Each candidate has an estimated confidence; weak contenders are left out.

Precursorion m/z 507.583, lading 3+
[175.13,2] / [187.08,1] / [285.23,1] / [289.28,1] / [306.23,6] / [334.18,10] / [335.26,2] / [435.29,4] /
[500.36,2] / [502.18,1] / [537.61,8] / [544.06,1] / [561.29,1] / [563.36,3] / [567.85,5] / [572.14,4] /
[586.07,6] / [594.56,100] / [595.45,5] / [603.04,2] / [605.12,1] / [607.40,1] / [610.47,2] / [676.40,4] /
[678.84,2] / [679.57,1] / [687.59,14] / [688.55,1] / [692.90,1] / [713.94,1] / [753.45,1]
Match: FWNIFHLQPM[Dioxidation]R - 45%; alternatively FWNLFHLQPM[Dioxidation]R - 45%
Leucine and isoleucine cannot be told apart here.
Measured neutral mass: 1519.727 Da
Fragment annotation (best match): {"y1": 175.13, "a2": 306.23, "b2": 334.18, "y3": 435.29, "y8 2+": 537.61, "y4": 563.36, "y9 2+": 594.56, "y5": 676.40, "y10 2+": 687.59}

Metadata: Sample from Arabidopsis thaliana. Recombinant protein incubated with ATP, separated by SDS-PAGE, in-gel tryptic digestion, LC-MS/MS on an LTQ Orbitrap. Experimental condition: material: recombinant phototropin2 protein; genotype: kinase-dead Phot2 (Phot2-DN). Enzyme used for proteolysis: trypsin. Fragmentation by CID; spectra measured on LTQ Orbitrap. The fragment scans are low resolution (about ±0.5 m/z).